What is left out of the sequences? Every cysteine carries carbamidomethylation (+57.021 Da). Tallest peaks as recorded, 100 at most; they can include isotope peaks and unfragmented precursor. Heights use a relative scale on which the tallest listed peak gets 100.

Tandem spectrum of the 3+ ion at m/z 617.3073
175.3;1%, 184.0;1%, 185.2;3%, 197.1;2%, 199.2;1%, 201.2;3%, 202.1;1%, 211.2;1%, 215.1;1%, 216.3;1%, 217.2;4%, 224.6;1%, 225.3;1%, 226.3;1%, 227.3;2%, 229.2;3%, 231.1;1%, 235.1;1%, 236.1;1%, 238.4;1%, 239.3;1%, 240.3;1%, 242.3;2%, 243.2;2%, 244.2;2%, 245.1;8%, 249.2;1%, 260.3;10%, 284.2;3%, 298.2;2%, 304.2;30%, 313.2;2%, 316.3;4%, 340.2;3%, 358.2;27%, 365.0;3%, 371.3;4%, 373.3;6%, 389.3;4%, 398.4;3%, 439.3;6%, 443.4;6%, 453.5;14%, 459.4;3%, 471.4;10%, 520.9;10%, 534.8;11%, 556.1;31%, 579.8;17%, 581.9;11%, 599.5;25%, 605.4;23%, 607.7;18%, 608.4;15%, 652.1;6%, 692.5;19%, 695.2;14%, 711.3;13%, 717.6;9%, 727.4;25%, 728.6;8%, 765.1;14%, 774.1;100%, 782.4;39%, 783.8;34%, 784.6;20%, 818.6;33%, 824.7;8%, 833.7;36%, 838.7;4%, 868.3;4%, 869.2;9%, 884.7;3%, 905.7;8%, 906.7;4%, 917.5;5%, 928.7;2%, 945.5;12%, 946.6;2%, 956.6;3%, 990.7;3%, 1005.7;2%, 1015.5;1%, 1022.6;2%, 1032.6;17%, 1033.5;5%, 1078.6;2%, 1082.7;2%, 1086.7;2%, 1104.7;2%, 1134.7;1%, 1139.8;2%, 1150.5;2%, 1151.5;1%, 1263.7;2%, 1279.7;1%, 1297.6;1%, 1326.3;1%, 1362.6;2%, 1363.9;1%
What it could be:
  LAVLKQDHYAYEDER: 99%
Molecular formula: C82H124N22O27 | Calculated monoisotopic mass: 1848.9006 Da | Error: -0.3 ppm | Bonds covered: 11 of 14 | Protein match: ABC transporter ATP-binding protein (NWMN_1303, A0A0H3KCP0) | Protein positions: 66-80 | Taxon: Staphylococcus aureus | Observed mass: 1848.900 Da | Order not shown by the fragments: K5-Q6, D7-H8, E12-D13
Peaks accounted for: b13++ at 774.1 | y6 at 782.4 | y13++ at 833.7 | y12++ at 783.8 | y13+++ at 556.1 | y2 at 304.2 | y9++ at 599.5 | y11++ at 727.4 | y14+++ at 579.8 | b13-H2O++ at 765.1 | b8++ at 453.5 | y5 at 711.3 | y7 at 945.5 | b9++ at 534.8 | y14++ at 869.2 | b8 at 905.7 | b11++ at 652.1 | b14++ at 838.7 | b8 13C at 906.7 | b2 at 185.2 | b3 at 284.2 | b10 at 1139.8 | y7 13C at 946.6

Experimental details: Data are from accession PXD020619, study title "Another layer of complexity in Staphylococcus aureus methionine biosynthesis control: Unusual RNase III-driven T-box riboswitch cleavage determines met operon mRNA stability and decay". Sampled organism(s): Staphylococcus aureus subsp. aureus str. Newman. Sample conditions: strain: Newman; material: cells; medium: chemically defined medium without methionine; treatment: methionine addition after methionine deprivation; dose: 10 mM methionine. Digestion: trypsin. Fragment tolerance: 0.5 m/z.